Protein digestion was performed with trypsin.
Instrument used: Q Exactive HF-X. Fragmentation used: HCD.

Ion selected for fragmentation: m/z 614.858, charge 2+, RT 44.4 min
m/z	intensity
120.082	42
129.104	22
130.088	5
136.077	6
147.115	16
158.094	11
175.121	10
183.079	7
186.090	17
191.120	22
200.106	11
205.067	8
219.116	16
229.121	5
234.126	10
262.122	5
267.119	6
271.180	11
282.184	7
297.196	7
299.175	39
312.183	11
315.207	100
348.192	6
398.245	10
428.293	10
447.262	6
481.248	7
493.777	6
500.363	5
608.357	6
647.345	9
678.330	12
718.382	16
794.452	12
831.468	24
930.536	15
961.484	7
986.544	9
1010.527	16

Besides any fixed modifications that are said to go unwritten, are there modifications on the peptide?
No, none to report.

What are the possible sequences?
NALVIAAEVNSK
Confidence in the match: near certain, 99%

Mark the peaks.
129.10 y1-H2O
130.09 y1-NH3
147.12 y1
158.09 a2
186.09 b2
271.18 a3
299.18 b3
348.19 y3
398.25 b4
447.26 y4
647.35 y6
718.38 y7
831.47 y8
930.54 y9

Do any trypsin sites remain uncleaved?
No missed sites.

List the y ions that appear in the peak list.
y1, y3, y4, y6, y7, y8 and y9.

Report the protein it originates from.
Beta-ketoacyl-[acyl-carrier-protein] synthase III (fabH, A0AB35FXZ3, Leuconostoc gelidum), residues 134 to 145; the same sequence is also encoded elsewhere (other genes: 1).

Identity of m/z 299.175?
mz=299.175; ion=b3; description=the first 3 residues (NAL), charge 1+